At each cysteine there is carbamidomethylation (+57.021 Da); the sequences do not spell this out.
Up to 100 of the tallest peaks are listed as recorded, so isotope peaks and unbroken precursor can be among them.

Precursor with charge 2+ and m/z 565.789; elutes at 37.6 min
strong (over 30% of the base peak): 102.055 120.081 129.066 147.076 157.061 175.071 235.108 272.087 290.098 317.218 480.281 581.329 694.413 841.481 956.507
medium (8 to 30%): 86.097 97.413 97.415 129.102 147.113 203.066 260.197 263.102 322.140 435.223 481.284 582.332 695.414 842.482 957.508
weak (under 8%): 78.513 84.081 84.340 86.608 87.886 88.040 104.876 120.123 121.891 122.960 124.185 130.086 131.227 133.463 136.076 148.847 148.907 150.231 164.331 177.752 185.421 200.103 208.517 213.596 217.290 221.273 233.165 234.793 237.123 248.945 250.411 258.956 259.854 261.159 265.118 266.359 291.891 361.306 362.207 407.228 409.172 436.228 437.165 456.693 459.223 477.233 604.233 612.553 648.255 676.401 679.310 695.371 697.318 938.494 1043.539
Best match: SSDFLTYGLK - moderate, 70%; SSDFLTYGIK - very weak, 25%
These differ only by I and L, which have the same mass.
What each peak is under the best match: 147.076 -> a2; 581.329 -> y5; 175.071 -> b2; 272.087 -> b3-H2O; 841.481 -> y7; 290.098 -> b3; 694.413 -> y6; 120.081 -> imm F; 956.507 -> y8; 480.281 -> y4; 317.218 -> y3; 157.061 -> b2-H2O; 235.108 -> internal DF-CO; 147.113 -> y1; 957.508 -> y8 M+1; 129.102 -> y1-H2O; 842.482 -> y7 M+1; 322.140 -> internal TYG; 263.102 -> internal DF; 86.097 -> imm L/I; 695.414 -> y6 M+1; 435.223 -> internal LTYG; 582.332 -> y5 M+1; 481.284 -> y4 M+1; 260.197 -> y2; 203.066 -> internal SD; 1043.539 -> y9; 130.086 -> y1-NH3; 409.172 -> a4; 84.081 -> imm K-NH3; 437.165 -> b4; 136.076 -> imm Y; 265.118 -> internal TY; 477.233 -> internal DFLT; 676.401 -> y6-H2O; 436.228 -> internal LTYG M+1; 237.123 -> internal TY-CO; 362.207 -> internal FLT; 88.040 -> imm D; 938.494 -> y8-H2O; 233.165 -> internal FL-CO; 261.159 -> internal FL

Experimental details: organism=Glycine max. The sample: material: seed (soy ingredient); extract: Tris-HCl urea DTT PVPP buffer, tryptic digest. Cleavage enzyme: trypsin. Measured on Q Exactive (HCD).